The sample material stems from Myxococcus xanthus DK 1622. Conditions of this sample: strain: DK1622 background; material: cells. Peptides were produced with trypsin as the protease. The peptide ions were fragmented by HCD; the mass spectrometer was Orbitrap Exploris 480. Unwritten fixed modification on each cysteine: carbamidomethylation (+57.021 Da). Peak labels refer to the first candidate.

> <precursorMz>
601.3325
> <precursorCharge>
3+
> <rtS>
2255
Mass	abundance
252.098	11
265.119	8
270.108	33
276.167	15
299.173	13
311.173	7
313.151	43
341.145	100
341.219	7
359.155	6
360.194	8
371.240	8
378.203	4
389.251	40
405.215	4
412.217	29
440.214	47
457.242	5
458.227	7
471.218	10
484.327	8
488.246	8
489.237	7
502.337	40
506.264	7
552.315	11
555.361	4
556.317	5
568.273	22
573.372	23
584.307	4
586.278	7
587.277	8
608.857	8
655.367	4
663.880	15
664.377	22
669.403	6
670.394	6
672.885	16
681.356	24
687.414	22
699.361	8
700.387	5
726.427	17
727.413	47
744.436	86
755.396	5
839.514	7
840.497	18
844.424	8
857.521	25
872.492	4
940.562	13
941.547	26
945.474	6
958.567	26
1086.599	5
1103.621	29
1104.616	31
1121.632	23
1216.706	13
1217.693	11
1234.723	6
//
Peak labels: [(276.17, "y2"), (389.25, "y3"), (502.34, "y4"), (573.37, "y5"), (687.41, "y6"), (744.44, "y7"), (857.52, "y8"), (940.56, "y9"), (1103.62, "y10"), (552.32, "y10^2"), (1216.71, "y11"), (608.86, "y11^2"), (672.89, "y12^2"), (359.16, "b4"), (458.23, "b5"), (586.28, "b6"), (699.36, "b7"), (945.47, "b9"), (371.24, "y3-18"), (484.33, "y4-18"), (555.36, "y5-18"), (669.40, "y6-18"), (670.39, "y6-17"), (726.43, "y7-18"), (727.41, "y7-17"), (839.51, "y8-18"), (840.50, "y8-17"), (1086.60, "y10-17"), (663.88, "y12-18^2"), (664.38, "y12-17^2"), (270.11, "b3-18"), (341.15, "b4-18"), (440.21, "b5-18"), (568.27, "b6-18"), (681.36, "b7-18"), (844.42, "b8-18"), (299.17, "internal AVQ"), (341.22, "internal VQI"), (360.19, "internal IYT[Dehydrated]"), (405.22, "internal QIY"), (1104.62, "y10 iso1")]
Potential peptides: {"ESAAVQIYT[Dehydrated]LGNALLTR": "85%", "anything else": "15%"}
Modifications: dehydration on T9 | Chemical formula: C80H132N22O25 | Precursor error: +1.3 ppm | Cleavages seen: 12 of 16 | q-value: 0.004 | Taxon: Myxococcus xanthus | Order taken from the database: E1-A4, T16-R17